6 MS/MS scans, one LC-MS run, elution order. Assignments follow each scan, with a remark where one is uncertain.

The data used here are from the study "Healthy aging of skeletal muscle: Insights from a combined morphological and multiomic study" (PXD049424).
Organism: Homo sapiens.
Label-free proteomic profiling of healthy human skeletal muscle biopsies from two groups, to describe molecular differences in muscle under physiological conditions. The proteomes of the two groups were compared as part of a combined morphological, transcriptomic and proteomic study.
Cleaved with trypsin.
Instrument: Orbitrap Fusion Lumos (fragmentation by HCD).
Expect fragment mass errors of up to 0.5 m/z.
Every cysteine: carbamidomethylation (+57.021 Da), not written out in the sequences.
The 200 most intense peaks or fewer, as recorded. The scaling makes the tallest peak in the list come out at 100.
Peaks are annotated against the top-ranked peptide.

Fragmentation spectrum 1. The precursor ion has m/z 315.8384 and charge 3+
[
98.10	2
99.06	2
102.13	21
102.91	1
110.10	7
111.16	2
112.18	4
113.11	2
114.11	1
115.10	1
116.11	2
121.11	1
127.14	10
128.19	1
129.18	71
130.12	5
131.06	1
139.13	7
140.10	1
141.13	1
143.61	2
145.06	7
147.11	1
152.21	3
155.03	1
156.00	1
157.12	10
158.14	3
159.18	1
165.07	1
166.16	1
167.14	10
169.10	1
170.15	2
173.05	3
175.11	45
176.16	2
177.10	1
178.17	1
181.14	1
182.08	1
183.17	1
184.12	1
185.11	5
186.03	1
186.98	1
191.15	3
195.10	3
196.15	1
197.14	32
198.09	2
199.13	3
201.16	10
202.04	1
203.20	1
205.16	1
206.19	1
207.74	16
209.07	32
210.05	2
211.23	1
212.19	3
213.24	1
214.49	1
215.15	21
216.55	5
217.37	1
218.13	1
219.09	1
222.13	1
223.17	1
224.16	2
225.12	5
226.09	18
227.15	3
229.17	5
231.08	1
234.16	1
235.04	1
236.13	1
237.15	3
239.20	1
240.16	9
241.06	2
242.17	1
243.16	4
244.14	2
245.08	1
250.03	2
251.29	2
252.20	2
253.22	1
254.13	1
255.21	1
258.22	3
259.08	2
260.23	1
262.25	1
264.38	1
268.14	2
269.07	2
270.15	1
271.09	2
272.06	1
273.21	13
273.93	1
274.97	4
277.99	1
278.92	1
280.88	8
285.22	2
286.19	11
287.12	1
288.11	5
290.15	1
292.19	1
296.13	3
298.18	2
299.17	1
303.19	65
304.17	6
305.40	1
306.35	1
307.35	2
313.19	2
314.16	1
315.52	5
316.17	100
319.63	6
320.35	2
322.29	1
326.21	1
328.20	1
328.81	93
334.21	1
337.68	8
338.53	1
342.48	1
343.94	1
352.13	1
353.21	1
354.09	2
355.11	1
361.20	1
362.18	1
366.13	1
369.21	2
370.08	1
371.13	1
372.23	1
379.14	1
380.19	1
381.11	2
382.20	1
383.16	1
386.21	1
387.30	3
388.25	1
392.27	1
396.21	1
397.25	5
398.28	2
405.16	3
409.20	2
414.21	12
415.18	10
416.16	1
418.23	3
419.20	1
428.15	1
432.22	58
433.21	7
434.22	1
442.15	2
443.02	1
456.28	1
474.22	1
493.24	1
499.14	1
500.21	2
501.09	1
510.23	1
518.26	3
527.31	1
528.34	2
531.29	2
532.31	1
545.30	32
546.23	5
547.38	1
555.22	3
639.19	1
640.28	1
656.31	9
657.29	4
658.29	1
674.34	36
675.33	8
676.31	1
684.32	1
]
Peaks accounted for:
175.11	y1 +R
303.19	y2 +K
432.22	y3 +E
545.30	y4 +I
273.21	y4++
674.34	y5 +E
337.68	y5++
173.05	b2 +DG
201.16	b4++ +VE
157.12	y1-H2O
286.19	y2-NH3
414.21	y3-H2O
656.31	y5-H2O
145.06	a2
433.21	y3 iso1
546.23	y4 iso1
675.33	y5 iso1
Match: DGVEIEKR
Confidence in the match: very high, 99%
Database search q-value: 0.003; Observed mass: 944.493 Da

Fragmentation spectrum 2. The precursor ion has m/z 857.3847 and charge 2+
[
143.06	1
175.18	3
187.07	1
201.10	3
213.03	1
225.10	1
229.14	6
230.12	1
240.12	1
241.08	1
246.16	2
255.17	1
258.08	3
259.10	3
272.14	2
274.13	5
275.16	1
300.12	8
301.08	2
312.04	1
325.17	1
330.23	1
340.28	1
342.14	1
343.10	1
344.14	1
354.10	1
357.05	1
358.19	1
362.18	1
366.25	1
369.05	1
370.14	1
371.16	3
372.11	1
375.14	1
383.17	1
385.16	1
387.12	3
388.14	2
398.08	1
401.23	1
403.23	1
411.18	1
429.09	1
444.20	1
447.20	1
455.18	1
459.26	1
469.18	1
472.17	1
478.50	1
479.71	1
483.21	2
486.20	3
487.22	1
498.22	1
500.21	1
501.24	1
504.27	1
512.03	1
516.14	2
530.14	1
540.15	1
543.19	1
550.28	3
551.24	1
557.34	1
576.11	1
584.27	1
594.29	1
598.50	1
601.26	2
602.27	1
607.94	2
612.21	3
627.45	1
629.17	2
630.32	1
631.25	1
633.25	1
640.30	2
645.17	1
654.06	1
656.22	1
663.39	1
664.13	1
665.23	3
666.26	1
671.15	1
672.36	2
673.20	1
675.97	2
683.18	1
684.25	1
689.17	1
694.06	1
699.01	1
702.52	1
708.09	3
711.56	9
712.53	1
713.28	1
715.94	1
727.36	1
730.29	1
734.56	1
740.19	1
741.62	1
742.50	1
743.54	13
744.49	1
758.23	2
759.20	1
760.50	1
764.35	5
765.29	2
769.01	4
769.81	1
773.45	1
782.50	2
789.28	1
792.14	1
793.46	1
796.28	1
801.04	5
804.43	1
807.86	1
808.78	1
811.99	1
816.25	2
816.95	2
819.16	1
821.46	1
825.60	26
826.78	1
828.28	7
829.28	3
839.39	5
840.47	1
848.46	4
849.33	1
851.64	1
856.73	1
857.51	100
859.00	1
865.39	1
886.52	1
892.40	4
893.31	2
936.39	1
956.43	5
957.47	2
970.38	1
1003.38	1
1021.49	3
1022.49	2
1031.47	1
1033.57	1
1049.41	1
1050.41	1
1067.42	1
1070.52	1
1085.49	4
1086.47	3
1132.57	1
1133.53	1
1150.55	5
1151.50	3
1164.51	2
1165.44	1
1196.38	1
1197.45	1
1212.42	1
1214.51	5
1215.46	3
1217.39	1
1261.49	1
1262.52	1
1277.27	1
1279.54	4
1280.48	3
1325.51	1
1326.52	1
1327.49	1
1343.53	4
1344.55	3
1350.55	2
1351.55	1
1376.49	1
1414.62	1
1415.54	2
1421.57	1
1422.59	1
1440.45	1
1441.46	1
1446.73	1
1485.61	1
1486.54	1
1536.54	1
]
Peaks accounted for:
175.18	y1 +R
274.13	y2 +V
403.23	y3 +E
550.28	y4 +M(ox)
665.23	y5 +D
828.28	y6 +Y
956.43	y7 +K
1085.49	y8 +E
1214.51	y9 +E
1343.53	y10 +E
672.36	y10++
1414.62	y11 +A
708.09	y11++
743.54	y12++ +A
801.04	y13++ +D
229.14	b2 +ID
300.12	b3 +A
371.16	b4 +A
500.21	b5 +E
629.17	b6 +E
758.23	b7 +E
1049.41	b9 +KY
1164.51	b10 +D
1067.42	y8-H2O
1325.51	y10-H2O
612.21	b6-NH3
1031.47	b9-H2O
201.10	a2
272.14	a3
472.17	a5
601.26	a6
1021.49	a9
848.46	precursor-H2O++
372.11	b4 iso1
501.24	b5 iso1
551.24	y4 iso1
630.32	b6 iso1
666.26	y5 iso1
759.20	b7 iso1
829.28	y6 iso1
957.47	y7 iso1
1050.41	b9 iso1
1086.47	y8 iso1
1165.44	b10 iso1
1215.46	y9 iso1
1326.52	y10-H2O iso1
1344.55	y10 iso1
1415.54	y11 iso1
Match: IDAAEEEKYDM(ox)EVR
Confidence in the match: very high, 99%
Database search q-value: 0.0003; Observed mass: 1712.755 Da

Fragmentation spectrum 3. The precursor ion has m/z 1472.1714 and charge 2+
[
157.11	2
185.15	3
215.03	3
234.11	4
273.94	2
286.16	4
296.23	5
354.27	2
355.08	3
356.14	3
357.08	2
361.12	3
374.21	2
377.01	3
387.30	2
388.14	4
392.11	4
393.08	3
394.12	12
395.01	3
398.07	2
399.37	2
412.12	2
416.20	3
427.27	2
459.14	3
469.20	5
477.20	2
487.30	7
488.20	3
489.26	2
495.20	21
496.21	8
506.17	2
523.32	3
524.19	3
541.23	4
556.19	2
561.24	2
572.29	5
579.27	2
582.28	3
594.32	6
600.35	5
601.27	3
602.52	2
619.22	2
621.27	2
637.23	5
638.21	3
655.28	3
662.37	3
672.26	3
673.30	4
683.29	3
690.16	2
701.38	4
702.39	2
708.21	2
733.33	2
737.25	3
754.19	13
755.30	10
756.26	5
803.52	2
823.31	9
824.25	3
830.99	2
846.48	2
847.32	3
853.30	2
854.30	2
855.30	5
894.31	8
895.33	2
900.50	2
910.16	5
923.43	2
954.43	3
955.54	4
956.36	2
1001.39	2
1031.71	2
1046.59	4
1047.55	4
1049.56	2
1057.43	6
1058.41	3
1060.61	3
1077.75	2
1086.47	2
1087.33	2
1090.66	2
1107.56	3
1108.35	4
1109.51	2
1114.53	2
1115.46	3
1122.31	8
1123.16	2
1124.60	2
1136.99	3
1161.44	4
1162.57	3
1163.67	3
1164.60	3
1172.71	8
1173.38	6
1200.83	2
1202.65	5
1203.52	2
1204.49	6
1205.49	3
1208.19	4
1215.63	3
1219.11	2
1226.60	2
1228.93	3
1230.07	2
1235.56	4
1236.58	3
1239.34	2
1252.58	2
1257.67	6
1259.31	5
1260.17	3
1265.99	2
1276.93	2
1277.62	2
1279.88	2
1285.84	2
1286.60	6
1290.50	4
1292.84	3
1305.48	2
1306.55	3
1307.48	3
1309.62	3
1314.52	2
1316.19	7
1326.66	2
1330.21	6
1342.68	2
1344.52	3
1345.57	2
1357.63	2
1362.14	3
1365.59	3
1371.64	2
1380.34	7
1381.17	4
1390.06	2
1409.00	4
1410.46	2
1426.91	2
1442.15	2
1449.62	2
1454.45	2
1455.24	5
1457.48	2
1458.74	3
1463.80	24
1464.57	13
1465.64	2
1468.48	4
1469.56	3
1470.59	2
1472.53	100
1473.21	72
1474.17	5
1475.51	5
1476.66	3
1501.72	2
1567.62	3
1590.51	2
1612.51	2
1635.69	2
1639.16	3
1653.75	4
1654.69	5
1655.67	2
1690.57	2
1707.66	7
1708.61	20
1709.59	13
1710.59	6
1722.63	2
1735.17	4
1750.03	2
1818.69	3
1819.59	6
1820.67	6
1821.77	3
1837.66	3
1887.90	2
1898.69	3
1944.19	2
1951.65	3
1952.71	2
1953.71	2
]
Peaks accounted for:
392.11	y4
637.23	y6 +NM
823.31	y8 +GE
894.31	y9 +A
1057.43	y10 +Y
1204.49	y11 +F
1305.48	y12 +T
1468.48	y13 +Y
1653.75	y15 +GK
215.03	b2 +LT
427.27	b4 +VL
541.23	b5 +N
672.26	b6 +M
803.52	b7 +M
1046.59	b9 +KD
1161.44	b10 +D
1290.50	b11 +E
296.23	b3-H2O
524.19	b5-NH3
655.28	b6-NH3
286.16	a3
824.25	y8 iso1
895.33	y9 iso1
1058.41	y10 iso1
1162.57	b10 iso1
1205.49	y11 iso1
1469.56	y13 iso1
1654.69	y15 iso1
Match: LTVLNMMKDDEGKYTFYAGENMTSGK
Confidence in the match: high, 90%
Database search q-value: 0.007; Observed mass: 2942.328 Da

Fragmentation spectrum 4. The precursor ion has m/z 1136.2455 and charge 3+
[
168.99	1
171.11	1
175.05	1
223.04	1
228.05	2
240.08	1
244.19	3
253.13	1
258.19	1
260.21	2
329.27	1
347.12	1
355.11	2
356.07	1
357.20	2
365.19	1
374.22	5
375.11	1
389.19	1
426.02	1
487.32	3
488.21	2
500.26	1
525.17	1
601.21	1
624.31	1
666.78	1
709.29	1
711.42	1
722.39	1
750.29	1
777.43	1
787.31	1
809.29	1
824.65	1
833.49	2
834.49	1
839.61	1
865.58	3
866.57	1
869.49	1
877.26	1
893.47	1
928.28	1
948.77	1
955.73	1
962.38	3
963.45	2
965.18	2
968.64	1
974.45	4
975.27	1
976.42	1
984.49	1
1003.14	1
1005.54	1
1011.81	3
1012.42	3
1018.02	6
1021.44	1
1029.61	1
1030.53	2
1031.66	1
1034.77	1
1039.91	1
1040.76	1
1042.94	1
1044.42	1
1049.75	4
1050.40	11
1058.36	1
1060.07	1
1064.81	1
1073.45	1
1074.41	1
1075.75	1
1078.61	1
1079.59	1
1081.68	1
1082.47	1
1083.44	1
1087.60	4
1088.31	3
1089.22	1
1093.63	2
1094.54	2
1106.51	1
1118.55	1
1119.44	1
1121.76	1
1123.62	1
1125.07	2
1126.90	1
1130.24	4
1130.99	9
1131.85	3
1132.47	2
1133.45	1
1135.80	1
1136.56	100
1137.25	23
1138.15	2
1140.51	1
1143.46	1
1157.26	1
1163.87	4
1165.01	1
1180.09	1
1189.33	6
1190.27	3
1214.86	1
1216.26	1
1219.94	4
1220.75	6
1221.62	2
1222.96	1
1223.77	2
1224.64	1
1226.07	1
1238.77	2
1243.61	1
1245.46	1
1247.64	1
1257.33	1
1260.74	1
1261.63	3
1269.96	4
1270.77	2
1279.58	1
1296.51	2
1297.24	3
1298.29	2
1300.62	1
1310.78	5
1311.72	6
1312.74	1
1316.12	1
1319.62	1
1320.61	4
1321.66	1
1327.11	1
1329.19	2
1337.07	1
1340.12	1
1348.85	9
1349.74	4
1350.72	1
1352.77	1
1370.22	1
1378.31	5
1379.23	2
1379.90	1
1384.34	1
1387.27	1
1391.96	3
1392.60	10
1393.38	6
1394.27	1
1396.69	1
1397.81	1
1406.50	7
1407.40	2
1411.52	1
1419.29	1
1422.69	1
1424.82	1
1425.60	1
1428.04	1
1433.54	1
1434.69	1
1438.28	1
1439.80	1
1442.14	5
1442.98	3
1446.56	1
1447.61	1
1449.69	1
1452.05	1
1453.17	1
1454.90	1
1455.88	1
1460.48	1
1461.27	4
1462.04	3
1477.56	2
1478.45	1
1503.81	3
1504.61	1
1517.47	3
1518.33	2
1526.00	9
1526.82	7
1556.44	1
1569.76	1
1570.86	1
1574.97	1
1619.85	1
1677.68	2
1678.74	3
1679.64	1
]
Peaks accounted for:
260.21	y2 +LK
374.22	y3 +N
487.32	y4 +I
244.19	y4++
624.31	y5 +H
1030.53	y9
1260.74	y11 +DD
865.58	y15++
1329.19	y24++
1569.76	y28++
500.26	b4
750.29	b6 +SY
962.38	b8 +PD
1449.69	b13
1677.68	b15 +ID
839.61	b15++
1189.33	b21++
1310.78	b24++ +SGV
1392.60	b25++ +Y
974.45	b26+++ +H
1517.47	b27++ +I
1087.60	b29+++ +NL
357.20	y3-NH3
869.49	y7-NH3
1243.61	y11-NH3
253.13	b2-NH3
1118.55	b10-H2O
1130.24	precursor-H2O+++
375.11	y3 iso1
963.45	b8 iso1
1031.66	y9 iso1
1119.44	b10-H2O iso1
1678.74	b15 iso1
Match: IRTESYPDSSTLVIDIAERDDSGVYHINLK
Confidence in the match: very high, 99%
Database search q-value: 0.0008; Observed mass: 3405.715 Da

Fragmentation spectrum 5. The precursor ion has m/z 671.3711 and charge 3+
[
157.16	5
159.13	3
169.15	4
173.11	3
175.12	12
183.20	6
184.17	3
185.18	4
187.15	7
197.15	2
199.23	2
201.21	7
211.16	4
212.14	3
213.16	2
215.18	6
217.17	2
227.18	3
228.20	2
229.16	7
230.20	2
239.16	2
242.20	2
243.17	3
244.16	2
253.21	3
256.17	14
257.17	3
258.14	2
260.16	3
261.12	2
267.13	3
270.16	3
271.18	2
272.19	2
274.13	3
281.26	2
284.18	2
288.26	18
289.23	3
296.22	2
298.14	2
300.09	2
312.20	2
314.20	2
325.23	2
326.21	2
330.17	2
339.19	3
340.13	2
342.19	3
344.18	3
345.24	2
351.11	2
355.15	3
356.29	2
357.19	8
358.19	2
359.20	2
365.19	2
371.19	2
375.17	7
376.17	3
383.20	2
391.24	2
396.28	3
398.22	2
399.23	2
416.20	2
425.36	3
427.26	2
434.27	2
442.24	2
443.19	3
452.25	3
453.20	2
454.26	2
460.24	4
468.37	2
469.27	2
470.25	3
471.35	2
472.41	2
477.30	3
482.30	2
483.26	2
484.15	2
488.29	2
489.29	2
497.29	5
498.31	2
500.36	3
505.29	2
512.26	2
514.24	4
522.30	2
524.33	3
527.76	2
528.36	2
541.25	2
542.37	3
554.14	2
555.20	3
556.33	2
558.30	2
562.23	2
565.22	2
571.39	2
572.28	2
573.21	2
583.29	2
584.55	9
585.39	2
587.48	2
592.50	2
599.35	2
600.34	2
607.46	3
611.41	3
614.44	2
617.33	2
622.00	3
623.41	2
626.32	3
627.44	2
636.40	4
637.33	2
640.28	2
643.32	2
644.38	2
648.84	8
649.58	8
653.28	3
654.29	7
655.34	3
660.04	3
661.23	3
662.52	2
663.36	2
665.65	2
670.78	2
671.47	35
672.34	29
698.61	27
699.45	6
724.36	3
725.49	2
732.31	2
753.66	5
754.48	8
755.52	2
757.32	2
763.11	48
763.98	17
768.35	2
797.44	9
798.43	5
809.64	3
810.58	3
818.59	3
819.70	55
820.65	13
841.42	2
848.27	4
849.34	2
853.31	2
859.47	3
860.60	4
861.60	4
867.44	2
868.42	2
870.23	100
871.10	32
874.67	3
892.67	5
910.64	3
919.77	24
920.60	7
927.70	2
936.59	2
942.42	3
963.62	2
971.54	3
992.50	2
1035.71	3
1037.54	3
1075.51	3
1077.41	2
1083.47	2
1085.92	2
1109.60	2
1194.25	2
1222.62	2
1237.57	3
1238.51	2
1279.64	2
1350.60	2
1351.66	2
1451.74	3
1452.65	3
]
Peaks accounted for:
288.26	y2 +LR
514.24	y4 +PE
797.44	y6 +PW
584.55	y9++ +LTR
698.61	y11++ +VE
763.11	y12++ +E
819.70	y13++ +L
870.23	y14++ +T
274.13	b3 +SSV
375.17	b4 +T
488.29	b5 +L
256.17	b3-H2O
357.19	b4-H2O
175.12	y1 or b2
919.77	y15++ or b16++
159.13	Imm-W
358.19	b4-H2O iso1
Match: SSVTLEVELTRPWPELR
Confidence in the match: high, 90%
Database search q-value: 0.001; Observed mass: 2011.091 Da

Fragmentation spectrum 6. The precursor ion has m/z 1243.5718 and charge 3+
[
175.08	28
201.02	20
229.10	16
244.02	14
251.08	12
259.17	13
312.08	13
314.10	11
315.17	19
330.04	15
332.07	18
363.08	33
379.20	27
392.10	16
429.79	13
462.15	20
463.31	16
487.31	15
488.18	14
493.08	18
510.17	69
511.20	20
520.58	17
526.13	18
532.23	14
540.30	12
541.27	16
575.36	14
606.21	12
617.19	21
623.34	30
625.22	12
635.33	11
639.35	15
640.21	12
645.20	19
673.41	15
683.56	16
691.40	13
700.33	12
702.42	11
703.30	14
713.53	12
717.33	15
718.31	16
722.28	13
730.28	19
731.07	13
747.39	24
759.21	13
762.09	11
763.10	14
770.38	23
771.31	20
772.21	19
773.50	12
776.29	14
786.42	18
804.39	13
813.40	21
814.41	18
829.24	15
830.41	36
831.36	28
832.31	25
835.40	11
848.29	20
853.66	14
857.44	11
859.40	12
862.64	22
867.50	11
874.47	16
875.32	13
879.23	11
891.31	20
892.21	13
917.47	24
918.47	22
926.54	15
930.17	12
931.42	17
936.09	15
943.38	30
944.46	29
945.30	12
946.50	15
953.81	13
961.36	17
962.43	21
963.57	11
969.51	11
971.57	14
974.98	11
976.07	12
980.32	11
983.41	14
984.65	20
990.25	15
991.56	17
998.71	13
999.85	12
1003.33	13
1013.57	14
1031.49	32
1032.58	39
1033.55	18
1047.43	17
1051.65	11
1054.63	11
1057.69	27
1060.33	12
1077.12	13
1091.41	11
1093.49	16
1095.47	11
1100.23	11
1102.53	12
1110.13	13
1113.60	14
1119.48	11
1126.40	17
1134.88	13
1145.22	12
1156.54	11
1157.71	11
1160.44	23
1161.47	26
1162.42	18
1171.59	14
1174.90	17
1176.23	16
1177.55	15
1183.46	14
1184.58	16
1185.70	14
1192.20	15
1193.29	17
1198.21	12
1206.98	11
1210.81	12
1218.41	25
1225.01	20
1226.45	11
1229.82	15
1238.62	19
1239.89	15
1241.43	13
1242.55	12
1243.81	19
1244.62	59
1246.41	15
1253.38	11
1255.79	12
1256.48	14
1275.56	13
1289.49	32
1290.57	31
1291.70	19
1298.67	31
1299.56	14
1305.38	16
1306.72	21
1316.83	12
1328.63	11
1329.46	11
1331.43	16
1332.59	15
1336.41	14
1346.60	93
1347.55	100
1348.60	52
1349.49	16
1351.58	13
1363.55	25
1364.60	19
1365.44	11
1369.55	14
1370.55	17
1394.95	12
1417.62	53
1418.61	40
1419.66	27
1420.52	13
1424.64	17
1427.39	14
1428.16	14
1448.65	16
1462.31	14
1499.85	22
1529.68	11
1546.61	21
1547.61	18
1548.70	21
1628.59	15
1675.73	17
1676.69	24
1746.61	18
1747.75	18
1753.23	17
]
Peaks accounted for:
175.08	y1 +R
363.08	y3 +GM
510.17	y4 +F
623.34	y5 +I
770.38	y6 +F
917.47	y7 +F
1031.49	y8 +N
1160.44	y9 +E
1289.49	y10 +E
1346.60	y11 +G
1417.62	y12 +A
1546.61	y13 +E
1675.73	y14 +E
392.10	b3 +FML
747.39	b7
1119.48	b11
1156.54	b22++
1192.20	b23++ +A
1529.68	y13-NH3
730.28	b7-NH3
830.41	b8-H2O
943.38	b9-H2O
1102.53	b11-NH3
251.08	a2
511.20	y4 iso1
1290.57	y10 iso1
1418.61	y12 iso1
1547.61	y13 iso1
Match: FMLNGALTIGTMDGANVEM(ox)AEEAGEENFFIFGMR
Confidence in the match: low, 50%
Runners-up: FMLNGALTIGTM(ox)DGANVEMAEEAGEENFFIFGMR (low, 40%)
Observed mass: 3727.694 Da